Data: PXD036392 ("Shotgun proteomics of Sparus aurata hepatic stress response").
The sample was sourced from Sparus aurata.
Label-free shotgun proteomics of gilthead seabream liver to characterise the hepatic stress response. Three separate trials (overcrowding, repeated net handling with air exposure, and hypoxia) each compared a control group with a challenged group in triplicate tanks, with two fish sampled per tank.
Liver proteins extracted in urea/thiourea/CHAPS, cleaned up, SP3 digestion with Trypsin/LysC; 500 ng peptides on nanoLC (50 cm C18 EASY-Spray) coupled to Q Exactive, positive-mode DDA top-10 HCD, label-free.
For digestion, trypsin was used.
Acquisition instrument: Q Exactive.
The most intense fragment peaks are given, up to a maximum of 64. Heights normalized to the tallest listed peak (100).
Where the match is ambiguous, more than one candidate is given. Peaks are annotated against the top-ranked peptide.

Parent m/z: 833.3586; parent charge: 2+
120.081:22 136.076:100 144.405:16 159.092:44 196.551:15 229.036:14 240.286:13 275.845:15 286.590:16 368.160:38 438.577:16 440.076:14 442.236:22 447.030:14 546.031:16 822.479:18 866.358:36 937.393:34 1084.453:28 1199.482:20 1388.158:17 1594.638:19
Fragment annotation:
866.358: y7
937.393: y8
1084.453: y9
1199.482: y10
368.160: b3
120.081: immonium F
136.076: immonium Y
Top hit: FGYVDFASEEDMQK, strong
Mods: none
Monoisotopic mass: 1664.7028 Da
Precursor error: -0.1 ppm
Bond coverage: 5 of 13
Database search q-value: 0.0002